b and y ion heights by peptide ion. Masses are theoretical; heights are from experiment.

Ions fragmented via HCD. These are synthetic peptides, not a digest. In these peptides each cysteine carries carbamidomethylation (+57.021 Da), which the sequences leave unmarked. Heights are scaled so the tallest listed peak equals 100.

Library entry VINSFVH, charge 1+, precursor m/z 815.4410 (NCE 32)
1. 716.373:4 y6
2. 660.372:8 b6
3. 603.289:20 y5
4. 561.303:23 b5
5. 489.246:14 y4
6. 414.235:32 b4
7. 402.214:17 y3
8. 327.203:22 b3
9. 255.145:71 y2
10. 213.160:23 b2
11. 156.077:100 y1

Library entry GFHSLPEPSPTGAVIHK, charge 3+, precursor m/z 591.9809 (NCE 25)
1. 1006.568:6 y10
2. 952.452:17 b9
3. 909.515:6 y9
4. 822.483:39 y8
5. 814.415:1 b16++
6. 768.367:34 b7
7. 725.430:9 y7
8. 716.893:2 y14++
9. 673.377:1 y13++
10. 639.325:2 b6
11. 624.383:11 y6
12. 616.835:8 y12++
13. 575.780:2 b11++
14. 567.361:2 y5
15. 542.272:21 b5
16. 525.256:3 b10++
17. 503.788:43 y10++
18. 496.324:2 y4
19. 476.730:21 b9++
20. 455.261:2 y9++
21. 433.214:19 b8++
22. 429.188:4 b4
23. 411.745:100 y8++
24. 397.256:2 y3
25. 384.687:7 b7++
26. 342.156:5 b3
27. 320.166:4 b6++
28. 284.172:3 y2
29. 147.113:2 y1

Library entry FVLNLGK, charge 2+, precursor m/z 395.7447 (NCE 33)
1. 643.414:25 y6
2. 544.345:100 y5
3. 431.261:40 y4
4. 317.218:64 y3
5. 247.144:18 b2
6. 204.134:58 y2
7. 147.113:13 y1

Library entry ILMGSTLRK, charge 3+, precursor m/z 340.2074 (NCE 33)
1. 792.440:21 y7
2. 661.399:100 y6
3. 604.378:17 y5
4. 517.346:13 y4
5. 453.265:2 y8++
6. 416.298:6 y3
7. 415.237:3 b4
8. 396.723:5 y7++
9. 331.203:6 y6++
10. 303.214:4 y2
11. 302.692:2 y5++
12. 227.175:5 b2
13. 147.113:28 y1

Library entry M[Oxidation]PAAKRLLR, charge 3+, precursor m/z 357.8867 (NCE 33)
1. 756.520:1 y6
2. 557.388:1 y4
3. 462.809:100 y8++
4. 414.282:65 y7++
5. 401.287:25 y3
6. 378.764:42 y6++
7. 343.245:12 y5++
8. 288.203:13 y2
9. 279.198:8 y4++
10. 245.095:2 b2
11. 175.119:42 y1

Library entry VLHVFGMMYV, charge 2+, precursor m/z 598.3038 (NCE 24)
1. 1078.521:31 b9
2. 915.458:100 b8
3. 784.417:35 b7
4. 653.377:4 b6
5. 596.355:3 b5
6. 539.764:10 b9++
7. 458.233:8 b8++
8. 449.287:5 b4
9. 412.190:4 y3
10. 392.712:2 b7++
11. 350.219:3 b3
12. 281.150:50 y2
13. 118.086:15 y1